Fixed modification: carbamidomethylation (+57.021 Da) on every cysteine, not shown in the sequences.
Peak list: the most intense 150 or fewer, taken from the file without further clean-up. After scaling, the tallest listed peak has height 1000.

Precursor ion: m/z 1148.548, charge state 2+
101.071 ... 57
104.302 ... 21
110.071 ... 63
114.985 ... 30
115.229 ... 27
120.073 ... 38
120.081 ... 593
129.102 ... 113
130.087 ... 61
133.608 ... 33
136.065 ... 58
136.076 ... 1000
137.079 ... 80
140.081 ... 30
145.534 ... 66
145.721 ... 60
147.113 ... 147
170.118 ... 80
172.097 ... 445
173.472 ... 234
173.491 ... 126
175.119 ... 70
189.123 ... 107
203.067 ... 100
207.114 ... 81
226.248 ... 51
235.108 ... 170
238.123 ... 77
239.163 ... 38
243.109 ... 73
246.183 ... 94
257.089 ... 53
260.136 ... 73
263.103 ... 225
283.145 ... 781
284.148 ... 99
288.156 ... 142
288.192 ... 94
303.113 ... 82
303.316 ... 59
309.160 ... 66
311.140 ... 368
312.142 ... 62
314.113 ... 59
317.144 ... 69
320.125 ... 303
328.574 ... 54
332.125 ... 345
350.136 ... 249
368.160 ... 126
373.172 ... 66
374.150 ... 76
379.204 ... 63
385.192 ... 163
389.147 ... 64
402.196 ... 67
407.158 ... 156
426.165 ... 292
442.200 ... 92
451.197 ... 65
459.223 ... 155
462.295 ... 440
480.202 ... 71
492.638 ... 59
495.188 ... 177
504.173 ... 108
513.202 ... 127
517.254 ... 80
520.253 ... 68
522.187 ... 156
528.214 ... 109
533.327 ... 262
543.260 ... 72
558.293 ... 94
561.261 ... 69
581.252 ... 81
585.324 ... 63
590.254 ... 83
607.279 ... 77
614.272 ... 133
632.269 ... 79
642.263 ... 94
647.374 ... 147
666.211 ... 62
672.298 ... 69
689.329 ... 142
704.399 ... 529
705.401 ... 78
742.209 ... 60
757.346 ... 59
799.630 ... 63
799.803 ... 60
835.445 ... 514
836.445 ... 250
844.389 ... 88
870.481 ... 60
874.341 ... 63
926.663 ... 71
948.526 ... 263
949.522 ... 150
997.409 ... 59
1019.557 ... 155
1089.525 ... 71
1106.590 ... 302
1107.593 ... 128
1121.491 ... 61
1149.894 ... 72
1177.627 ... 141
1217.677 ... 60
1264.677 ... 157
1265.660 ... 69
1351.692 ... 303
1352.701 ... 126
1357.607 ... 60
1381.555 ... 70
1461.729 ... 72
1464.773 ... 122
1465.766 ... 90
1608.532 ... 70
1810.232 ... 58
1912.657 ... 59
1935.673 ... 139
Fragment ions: y1 +K at 147.11, y2 +V at 246.18, y7 at 835.45, y8 +I at 948.53, y9 +A at 1019.56, y10 +S at 1106.59, y11 +A at 1177.63, y12 +S at 1264.68, y13 +S at 1351.69, y14 +L at 1464.77, b2 +YF at 311.14, b3 +D at 426.17, b4 +S at 513.20, y1-H2O at 129.10, y1-NH3 at 130.09, b4-H2O at 495.19, b5-H2O at 642.26, a2 at 283.15, int(GNA) at 243.11, int(LSS) at 288.16, int(SASA) at 317.14, int(FGD) at 320.13, int(FDS-H2O) at 332.13, int(FDS) at 350.14, int(GDLS) at 373.17, int(DSFG) at 407.16, F immonium at 120.08, Y immonium at 136.08, Y immonium isotope at 137.08, a2 isotope at 284.15, b2 isotope at 312.14, y7 isotope at 836.45, y8 isotope at 949.52, y10 isotope at 1107.59, y13 isotope at 1352.70, y14 isotope at 1465.77
Candidates:
  YFDSFGDLSSASAIM(ox)GNAK(lac)VK (confidence 85%)
Elemental formula: C101H154N24O35S
Matched intensity: 50%
Stretches of unproven order: Y1-F2, F5-D7, M15-K19

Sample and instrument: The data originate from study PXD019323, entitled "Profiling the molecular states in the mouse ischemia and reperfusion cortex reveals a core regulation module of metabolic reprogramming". The sample material stems from Mus musculus. Digestion enzyme: trypsin. Instrument = Q Exactive Plus; fragmentation = HCD.